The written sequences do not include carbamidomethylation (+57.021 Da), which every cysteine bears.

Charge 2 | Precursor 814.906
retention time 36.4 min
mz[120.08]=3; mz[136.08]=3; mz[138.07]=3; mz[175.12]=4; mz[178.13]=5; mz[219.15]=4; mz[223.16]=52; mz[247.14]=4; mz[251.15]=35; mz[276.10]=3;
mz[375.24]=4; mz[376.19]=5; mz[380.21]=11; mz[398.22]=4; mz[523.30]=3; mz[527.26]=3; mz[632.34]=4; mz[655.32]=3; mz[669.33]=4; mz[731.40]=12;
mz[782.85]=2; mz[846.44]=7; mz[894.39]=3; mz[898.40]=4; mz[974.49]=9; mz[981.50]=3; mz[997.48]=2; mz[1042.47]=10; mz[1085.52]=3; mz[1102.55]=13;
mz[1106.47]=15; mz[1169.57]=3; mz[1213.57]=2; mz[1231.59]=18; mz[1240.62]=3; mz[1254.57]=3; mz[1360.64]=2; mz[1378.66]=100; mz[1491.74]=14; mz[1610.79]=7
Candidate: HIFEQQDVQELSR
Estimated confidence: 99%
Other candidates: n/a
Modified residues: none; Chemical formula: C70H109N21O24; Monoisotopic mass: 1627.7954 Da; Explained intensity: 80%; Order not shown by the fragments: Q9-E10, L11-S12
Fragment matches: y1 at 175.12 | y3 at 375.24 | y5 at 632.34 | y6 at 731.40 | y7 at 846.44 | y8 at 974.49 | y9 at 1102.55 | y10 at 1231.59 | y11 at 1378.66 | y12 at 1491.74 | b2 at 251.15 | b3 at 398.22 | b4 at 527.26 | b5 at 655.32 | b7 at 898.40 | b8 at 997.48 | b10 at 1254.57 | y9-NH3 at 1085.52 | y10-H2O at 1213.57 | y11-H2O at 1360.64 | b3-H2O at 380.21 | a2 at 223.16 | imm F at 120.08

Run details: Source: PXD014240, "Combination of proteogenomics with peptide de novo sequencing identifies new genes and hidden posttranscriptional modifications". The sample was prepared from Sordaria macrospora. Proteogenomics study refining the genome annotation of the model fungus Sordaria macrospora by combining database searches, six-frame translation and de novo peptide sequencing. Wild-type mycelium was grown in different media (BMM, CM, SWG) and for different times (2 to 7 days) to cover developmental and physiological states, including detection of A-to-I RNA editing events. Experimental condition: strain: R19027 (wild type); genotype: wild type; genome: PRJNA391581; material: mycelium; time: 7 days; medium: BMM liquid medium; method: trypsin digestion, pH 8. The protease here was trypsin.